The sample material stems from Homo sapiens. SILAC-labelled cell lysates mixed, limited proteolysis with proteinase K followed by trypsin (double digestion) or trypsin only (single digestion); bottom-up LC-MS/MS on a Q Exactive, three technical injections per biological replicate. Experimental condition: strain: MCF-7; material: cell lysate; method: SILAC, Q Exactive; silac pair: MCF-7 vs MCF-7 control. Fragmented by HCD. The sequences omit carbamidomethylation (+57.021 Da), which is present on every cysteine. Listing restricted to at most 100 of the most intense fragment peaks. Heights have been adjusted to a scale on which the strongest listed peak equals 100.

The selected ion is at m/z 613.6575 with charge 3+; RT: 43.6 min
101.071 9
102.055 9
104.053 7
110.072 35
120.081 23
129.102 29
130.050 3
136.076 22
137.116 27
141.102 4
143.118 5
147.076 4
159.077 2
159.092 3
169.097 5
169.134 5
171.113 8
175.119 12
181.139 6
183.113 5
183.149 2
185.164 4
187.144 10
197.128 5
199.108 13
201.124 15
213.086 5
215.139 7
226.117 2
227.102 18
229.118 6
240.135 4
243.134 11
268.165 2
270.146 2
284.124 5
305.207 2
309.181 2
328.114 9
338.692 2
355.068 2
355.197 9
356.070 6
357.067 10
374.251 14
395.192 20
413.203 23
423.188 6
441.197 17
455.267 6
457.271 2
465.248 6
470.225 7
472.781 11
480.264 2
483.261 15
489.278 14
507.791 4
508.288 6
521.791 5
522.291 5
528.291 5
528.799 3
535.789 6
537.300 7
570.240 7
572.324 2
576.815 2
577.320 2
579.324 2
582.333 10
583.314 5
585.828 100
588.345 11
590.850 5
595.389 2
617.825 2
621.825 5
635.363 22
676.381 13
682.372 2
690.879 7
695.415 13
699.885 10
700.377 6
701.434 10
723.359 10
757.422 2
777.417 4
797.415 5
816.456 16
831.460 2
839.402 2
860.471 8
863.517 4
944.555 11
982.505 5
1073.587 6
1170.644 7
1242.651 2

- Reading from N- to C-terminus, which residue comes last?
  It is arginine (R).

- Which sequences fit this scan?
  [-17.0265]-QDTIEVPEKDLVDKAR (confidence 99%)

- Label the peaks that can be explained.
  101.071: imm. Q, 102.055: imm. E, 175.119: y1, 328.114: b3, 355.197: int. PEK, 374.251: y3, 413.203: a4, 423.188: b4-H2O, 441.197: b4, 470.225: int. PEKD, 472.781: y8^2+, 489.278: y4, 528.291: y9-H2O^2+, 537.300: y9^2+, 570.240: b5, 576.815: y10-H2O^2+, 577.320: y10-NH3^2+, 585.828: y10^2+, 588.345: y5, 635.363: y11^2+, 690.879: y12-H2O^2+, 699.885: y12^2+, 701.434: y6, 816.456: y7, 944.555: y8, 1073.587: y9, 1170.644: y10

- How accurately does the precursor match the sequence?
  The m/z calculates to 613.6547, so the error is +4.6 ppm.

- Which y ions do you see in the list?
  y1, y3, y4, y5, y6, y7, y8, y9, y10, y11 and y12.

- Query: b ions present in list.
  b3, b4 and b5.